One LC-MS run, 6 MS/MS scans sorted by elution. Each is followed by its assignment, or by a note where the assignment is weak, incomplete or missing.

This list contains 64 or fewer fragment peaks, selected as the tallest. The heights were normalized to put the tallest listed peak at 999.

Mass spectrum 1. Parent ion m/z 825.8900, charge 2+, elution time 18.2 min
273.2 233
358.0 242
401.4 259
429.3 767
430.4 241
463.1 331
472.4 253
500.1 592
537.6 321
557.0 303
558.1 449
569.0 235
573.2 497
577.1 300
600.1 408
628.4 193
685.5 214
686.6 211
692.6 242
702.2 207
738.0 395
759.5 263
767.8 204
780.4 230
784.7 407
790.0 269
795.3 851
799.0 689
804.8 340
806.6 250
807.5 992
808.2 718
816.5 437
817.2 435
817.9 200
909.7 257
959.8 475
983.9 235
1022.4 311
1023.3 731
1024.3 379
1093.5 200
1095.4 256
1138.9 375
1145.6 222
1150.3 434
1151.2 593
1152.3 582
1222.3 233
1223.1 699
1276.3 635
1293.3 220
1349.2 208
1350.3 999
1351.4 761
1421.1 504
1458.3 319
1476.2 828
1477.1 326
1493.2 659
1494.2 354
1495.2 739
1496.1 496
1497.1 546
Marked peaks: 429.3: b3 | 500.1: b4 | 816.5: precursor-H2O++ | 1150.3: y13 | 1022.4: y11 | 557.0: b5 | 577.1: y5 | 358.0: b2 | 430.4: b3 iso1 | 273.2: a1 | 685.5: b7 | 1349.2: y16 | 1093.5: y12 | 628.4: b6
Top hit: [TMT6plex]-AGAAGAGGGC[Carbamidomethyl]GGAMAER as its M+1 isotope [confident]
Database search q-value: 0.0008

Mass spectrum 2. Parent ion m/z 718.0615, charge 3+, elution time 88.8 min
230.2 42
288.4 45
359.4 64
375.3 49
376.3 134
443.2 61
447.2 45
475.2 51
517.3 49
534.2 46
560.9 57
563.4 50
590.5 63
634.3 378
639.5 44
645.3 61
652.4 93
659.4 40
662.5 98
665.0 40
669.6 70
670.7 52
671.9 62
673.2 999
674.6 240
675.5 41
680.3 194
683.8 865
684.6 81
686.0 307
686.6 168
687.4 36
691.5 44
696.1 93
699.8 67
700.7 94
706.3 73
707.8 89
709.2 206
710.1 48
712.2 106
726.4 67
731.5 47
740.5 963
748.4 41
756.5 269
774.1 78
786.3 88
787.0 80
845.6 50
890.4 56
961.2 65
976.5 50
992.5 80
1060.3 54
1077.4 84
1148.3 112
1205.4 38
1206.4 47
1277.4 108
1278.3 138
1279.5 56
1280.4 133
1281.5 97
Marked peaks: 673.2: y4 | 740.5: b12++ | 683.8: b11++ | 634.3: b10++ | 376.3: y1 | 712.2: precursor-H2O+++ | 662.5: y10++ | 696.1: b5-H2O | 786.3: y5 | 443.2: y6++ | 447.2: y2 | 748.4: y12++
Top hit: [TMT6plex]-IEANGN[Deamidated]HTAEVIPEAK[TMT6plex] [tentative]; or [TMT6plex]-IEAN[Deamidated]GNHTAEVIPEAK[TMT6plex] [doubtful]

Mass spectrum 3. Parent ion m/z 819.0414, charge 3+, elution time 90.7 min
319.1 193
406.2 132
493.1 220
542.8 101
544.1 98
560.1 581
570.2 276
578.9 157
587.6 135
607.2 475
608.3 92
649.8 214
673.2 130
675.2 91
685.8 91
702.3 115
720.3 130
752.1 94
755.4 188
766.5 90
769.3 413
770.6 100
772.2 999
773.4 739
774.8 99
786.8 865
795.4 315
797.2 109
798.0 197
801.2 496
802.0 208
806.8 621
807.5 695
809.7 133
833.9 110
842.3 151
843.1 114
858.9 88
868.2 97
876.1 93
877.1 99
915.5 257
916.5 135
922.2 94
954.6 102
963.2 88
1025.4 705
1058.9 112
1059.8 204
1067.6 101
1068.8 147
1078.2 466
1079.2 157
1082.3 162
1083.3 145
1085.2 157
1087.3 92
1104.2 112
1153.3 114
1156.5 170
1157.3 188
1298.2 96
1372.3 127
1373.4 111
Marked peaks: 772.2: b4 | 1025.4: b16++ | 807.5: y8 | 607.2: y6 | 915.5: b14-H2O++ | 493.1: y5 | 649.8: y12++ | 319.1: y3 | 1156.5: b8 | 1082.3: y10 | 842.3: y16++ | 1068.8: b17++ | 406.2: y4 | 720.3: y7 | 673.2: b3 | 702.3: y7-H2O | 544.1: b2 | 868.2: b13++ | 922.2: y9 | 608.3: y6 iso1 | 858.9: b13-H2O++
Top hit: [TMT6plex]-QWEVPDTASEC[Carbamidomethyl]DSLNSSSGR as its M+1 isotope [confident]
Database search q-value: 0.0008

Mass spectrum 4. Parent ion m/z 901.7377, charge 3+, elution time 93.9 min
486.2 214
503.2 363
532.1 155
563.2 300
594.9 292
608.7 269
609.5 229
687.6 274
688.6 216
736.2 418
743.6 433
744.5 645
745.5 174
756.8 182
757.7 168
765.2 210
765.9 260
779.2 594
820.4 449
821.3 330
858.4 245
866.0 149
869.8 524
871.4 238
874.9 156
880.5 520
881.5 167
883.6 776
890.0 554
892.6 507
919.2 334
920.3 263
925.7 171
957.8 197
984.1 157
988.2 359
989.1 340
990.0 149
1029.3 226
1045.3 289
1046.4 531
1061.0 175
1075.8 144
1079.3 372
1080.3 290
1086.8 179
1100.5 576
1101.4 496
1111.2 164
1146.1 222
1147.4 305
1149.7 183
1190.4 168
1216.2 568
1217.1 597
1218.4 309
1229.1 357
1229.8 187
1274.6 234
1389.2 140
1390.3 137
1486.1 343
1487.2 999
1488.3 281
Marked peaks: 779.2: b11++ | 1100.5: b17++ | 1216.2: b8 | 892.6: y15++ | 743.6: y13++ | 1079.3: b7 | 503.2: y4 | 988.2: y8 | 1229.1: b19++ | 919.2: b6 | 1080.3: b7 iso1 | 1045.3: y9 | 608.7: b8++ | 486.2: y4-NH3 | 1086.8: y18++
Top hit: [TMT6plex]-DSVVC[Carbamidomethyl]EC[Carbamidomethyl]HPGWTGPLC[Carbamidomethyl]DQEAR as its M+1 isotope [confident]
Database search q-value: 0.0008

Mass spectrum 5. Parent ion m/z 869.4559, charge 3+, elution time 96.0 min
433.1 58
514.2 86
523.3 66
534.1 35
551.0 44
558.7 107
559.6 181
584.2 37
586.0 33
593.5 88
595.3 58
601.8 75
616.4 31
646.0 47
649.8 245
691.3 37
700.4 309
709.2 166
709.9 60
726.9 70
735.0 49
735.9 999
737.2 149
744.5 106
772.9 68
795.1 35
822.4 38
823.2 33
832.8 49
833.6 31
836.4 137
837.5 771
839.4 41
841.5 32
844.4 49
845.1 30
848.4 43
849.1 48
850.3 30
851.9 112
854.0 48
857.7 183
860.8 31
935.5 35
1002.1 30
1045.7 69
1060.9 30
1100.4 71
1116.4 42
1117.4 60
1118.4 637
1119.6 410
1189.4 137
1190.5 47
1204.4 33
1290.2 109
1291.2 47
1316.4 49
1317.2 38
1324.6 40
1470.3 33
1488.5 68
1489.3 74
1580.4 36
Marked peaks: 735.9: b13-H2O++ | 1118.4: y8 | 1119.6: y8 iso1 | 700.4: b12-H2O++ | 649.8: b11-H2O++ | 857.7: b15++ | 559.6: y8++ | 709.2: b12++ | 1189.4: y9 | 558.7: b9++ | 1489.3: b13 iso1 | 1100.4: y8-H2O | 1488.5: b13 | 595.3: y9++ | 433.1: y2 | 1316.4: b11 | 1190.5: y9 iso1 | 1116.4: b9 | 1317.2: b11 iso1 | 534.1: y3 | 616.4: b4
Top hit: [TMT6plex]-SVAEDQSVASLTAPQTEETGK[TMT6plex] [fairly confident]
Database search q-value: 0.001
Termini: one end was not made by the enzyme

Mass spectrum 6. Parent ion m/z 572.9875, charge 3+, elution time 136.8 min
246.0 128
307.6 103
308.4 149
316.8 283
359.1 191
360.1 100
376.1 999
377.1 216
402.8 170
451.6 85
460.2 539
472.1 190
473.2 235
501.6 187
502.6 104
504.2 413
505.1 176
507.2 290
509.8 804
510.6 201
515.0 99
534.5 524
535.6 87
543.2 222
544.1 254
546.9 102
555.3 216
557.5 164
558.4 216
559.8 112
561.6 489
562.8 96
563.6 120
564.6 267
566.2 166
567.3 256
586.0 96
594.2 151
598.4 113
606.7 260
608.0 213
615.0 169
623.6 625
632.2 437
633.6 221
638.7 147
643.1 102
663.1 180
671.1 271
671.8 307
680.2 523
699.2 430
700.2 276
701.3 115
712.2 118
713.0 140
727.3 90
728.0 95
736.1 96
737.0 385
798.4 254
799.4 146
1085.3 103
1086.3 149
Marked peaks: 376.1: y1 | 509.8: y7++ | 623.6: y9++ | 460.2: y6++ | 680.2: y10++ | 632.2: y3 | 699.2: b6 | 504.2: y2 | 671.8: b12++ | 798.4: b7 | 543.2: b10++ | 377.1: y1 iso1 | 359.1: b3 | 472.1: b4 | 505.1: y2 iso1 | 402.8: y5++ | 566.2: y8++ | 799.4: b7 iso1 | 246.0: b2
Top hit: NMLINIVDTAQQK[TMT6plex] [confident]
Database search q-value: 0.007

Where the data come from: The study covers Homo sapiens and Mus musculus. Conditions of this sample: material: hippocampus; tmt channels: Ubqln2 knockout and wild type littermates mixed; method: TMT10-plex SPS-MS3, Orbitrap Fusion; fraction: 8. Protein digestion was performed with trypsin. How were the ions fragmented? By CID. Fragments were measured at unit resolution, so match them within 0.5 m/z.